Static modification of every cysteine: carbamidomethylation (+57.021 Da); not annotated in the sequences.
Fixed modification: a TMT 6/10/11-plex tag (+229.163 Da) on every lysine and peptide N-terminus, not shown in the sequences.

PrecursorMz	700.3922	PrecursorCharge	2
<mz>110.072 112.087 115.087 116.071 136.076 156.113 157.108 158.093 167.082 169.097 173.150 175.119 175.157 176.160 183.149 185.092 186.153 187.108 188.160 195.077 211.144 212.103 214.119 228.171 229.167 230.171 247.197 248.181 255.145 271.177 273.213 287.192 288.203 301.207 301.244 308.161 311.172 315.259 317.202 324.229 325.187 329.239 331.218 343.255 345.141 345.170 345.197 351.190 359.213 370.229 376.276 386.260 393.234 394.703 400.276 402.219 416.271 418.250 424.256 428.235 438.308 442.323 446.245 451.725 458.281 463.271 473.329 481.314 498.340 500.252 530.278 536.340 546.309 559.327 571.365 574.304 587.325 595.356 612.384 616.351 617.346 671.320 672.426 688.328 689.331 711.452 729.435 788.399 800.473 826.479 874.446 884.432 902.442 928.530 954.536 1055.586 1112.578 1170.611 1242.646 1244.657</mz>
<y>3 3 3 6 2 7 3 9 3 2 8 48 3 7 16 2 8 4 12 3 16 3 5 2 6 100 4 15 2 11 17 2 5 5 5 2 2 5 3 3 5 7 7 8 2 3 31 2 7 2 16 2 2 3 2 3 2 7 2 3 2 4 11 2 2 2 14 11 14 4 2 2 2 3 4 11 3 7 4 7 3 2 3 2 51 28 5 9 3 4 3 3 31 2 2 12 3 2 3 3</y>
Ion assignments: 112.087 (immonium R-NH3); 157.108 (y1-H2O); 158.093 (y1-NH3); 175.119 (y1); 183.149 (int. PL-CO); 211.144 (int. PL); 212.103 (int. NP); 214.119 (int. VN); 230.171 (tag ion); 271.177 (y2-NH3); 288.203 (y2); 311.172 (int. VNP); 317.202 (a1); 324.229 (int. PLI); 325.187 (int. NPL); 345.141 (int. TQD); 345.197 (b1); 418.250 (a2); 424.256 (int. VNPL); 428.235 (b2-H2O); 446.245 (b2); 481.314 (y4-NH3); 498.340 (y4); 546.309 (a3); 574.304 (b3); 595.356 (y5-NH3); 612.384 (y5); 671.320 (b4-H2O); 689.331 (b4); 711.452 (y6); 788.399 (b5); 826.479 (y7); 874.446 (a6); 884.432 (b6-H2O); 902.442 (b6); 954.536 (y8); 1055.586 (y9); 1112.578 (b8)
Possible peptides:
#1 DTQDVNPLIR (99%)
PTMs: only the fixed ones
Molecular formula: C57[13C]4H103N16[15N]O20
Error: +2.0 ppm
Intensity explained: 63%
Species: Emiliania huxleyi
Observed mass: 1398.770 Da
Residues whose order the peaks leave open: P7-L8

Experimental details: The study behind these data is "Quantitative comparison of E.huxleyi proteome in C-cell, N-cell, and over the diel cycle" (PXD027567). Sample: Emiliania huxleyi. Digested with trypsin. The mass spectrometer used was Q Exactive HF, with HCD as the fragmentation method.